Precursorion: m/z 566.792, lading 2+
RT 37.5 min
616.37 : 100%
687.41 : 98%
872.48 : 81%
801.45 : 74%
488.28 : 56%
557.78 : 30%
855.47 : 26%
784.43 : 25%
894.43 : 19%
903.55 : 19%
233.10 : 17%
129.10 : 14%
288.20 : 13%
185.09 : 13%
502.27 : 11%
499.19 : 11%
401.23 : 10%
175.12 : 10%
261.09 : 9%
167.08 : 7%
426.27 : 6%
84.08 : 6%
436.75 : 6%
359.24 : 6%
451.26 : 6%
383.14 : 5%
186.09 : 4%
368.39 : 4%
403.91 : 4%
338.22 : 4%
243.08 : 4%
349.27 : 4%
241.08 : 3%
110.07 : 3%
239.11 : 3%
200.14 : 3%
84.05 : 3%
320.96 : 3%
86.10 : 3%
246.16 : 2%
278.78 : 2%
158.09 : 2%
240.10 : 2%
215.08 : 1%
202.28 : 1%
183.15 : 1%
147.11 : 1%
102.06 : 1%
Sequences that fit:
1. EMANAKEIAR, 0.99
PTMs: none | Calculated monoisotopic mass: 1131.5706 Da | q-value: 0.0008 | Measured neutral mass: 1131.569 Da | Order not fixed by the main ion series: none
Annotation: 84.08 [immonium K-17] | 86.10 [immonium L/I] | 102.06 [a1] | 158.09 [y1-17] | 175.12 [y1] | 186.09 [int. AN] | 200.14 [int. AK] | 233.10 [a2] | 243.08 [b2-18] | 246.16 [y2] | 261.09 [b2] | 359.24 [y3] | 401.23 [y7(2+)] | 488.28 [y4] | 499.19 [b5-18] | 502.27 [y9(2+)] | 557.78 [precursor-18(2+)] | 616.37 [y5] | 687.41 [y6] | 784.43 [y7-17] | 801.45 [y7] | 855.47 [y8-17] | 872.48 [y8]

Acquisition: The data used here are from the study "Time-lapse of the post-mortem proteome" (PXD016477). Species sampled: Mus musculus. This study follows the proteome of the mouse mandible (dentary) through post-mortem time to see which cellular pathways persist or change after death. Dentaries from adult male mice kept at 21 °C after death were collected at 1, 3, 6, 24, 96, 168 and 720 h post-mortem, with three or four dentaries per time point, and compared by label-free spectral counting. Dentaries cleaned, crushed, HCl-demineralised; pellet resuspended in ammonium bicarbonate/DTT/urea, trypsin digested; nano-LC C18 120 min gradient on Q Exactive, DDA top-10, label-free spectral counting. Sample details: strain: CBB6F1; material: mandible (dentary); genotype: wild type; treatment: post-mortem at 21 °C; time: 24 h post-mortem. Proteolytic enzyme: trypsin. Instrument = Q Exactive.